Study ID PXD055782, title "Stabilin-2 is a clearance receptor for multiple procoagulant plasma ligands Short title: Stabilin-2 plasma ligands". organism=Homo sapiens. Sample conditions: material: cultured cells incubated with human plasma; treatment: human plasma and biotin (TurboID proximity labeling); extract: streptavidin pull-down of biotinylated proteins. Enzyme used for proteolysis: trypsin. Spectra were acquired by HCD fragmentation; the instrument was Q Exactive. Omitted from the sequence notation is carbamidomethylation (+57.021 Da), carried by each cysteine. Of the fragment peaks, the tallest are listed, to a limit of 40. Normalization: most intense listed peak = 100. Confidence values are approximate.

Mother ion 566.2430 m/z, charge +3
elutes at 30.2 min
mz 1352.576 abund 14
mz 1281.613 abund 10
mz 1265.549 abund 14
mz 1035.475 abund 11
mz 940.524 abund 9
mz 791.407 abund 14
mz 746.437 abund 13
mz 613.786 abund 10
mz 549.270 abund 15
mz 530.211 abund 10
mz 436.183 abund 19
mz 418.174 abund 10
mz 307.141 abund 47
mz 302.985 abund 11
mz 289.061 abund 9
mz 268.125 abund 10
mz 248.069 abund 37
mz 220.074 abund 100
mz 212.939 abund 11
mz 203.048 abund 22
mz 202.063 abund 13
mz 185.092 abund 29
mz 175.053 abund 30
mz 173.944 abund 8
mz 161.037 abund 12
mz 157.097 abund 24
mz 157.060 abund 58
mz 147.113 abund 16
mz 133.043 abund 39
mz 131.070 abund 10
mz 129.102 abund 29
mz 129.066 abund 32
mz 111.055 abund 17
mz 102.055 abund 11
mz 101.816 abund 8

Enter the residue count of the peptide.
Its length is 14 residues.

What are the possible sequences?
1. CSPSTEDENKLECK	0.99

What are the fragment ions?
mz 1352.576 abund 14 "y11"
mz 1281.613 abund 10 "?"
mz 1265.549 abund 14 "y10"
mz 1035.475 abund 11 "y8"
mz 940.524 abund 9 "?"
mz 791.407 abund 14 "y6"
mz 746.437 abund 13 "?"
mz 613.786 abund 10 "?"
mz 549.270 abund 15 "y4"
mz 530.211 abund 10 "internal-PSTED"
mz 436.183 abund 19 "y3"
mz 418.174 abund 10 "y3-H2O"
mz 307.141 abund 47 "y2"
mz 302.985 abund 11 "?"
mz 289.061 abund 9 "?"
mz 268.125 abund 10 "?"
mz 248.069 abund 37 "b2"
mz 220.074 abund 100 "a2"
mz 212.939 abund 11 "?"
mz 203.048 abund 22 "?"
mz 202.063 abund 13 "?"
mz 185.092 abund 29 "internal-SP"
mz 175.053 abund 30 "?"
mz 173.944 abund 8 "?"
mz 161.037 abund 12 "?"
mz 157.097 abund 24 "internal-SP-CO"
mz 157.060 abund 58 "?"
mz 147.113 abund 16 "y1"
mz 133.043 abund 39 "a1"
mz 131.070 abund 10 "?"
mz 129.102 abund 29 "y1-H2O"
mz 129.066 abund 32 "?"
mz 111.055 abund 17 "?"
mz 102.055 abund 11 "Imm-E"
mz 101.816 abund 8 "?"

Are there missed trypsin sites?
Missed after K10; count 1.

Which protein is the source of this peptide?
Stabilin-2 (STAB2, Q8WWQ8), residues 210 to 223.

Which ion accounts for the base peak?
m/z 220.074 is due to a2, that is, the first 2 residues (CS), charge 1+, minus CO.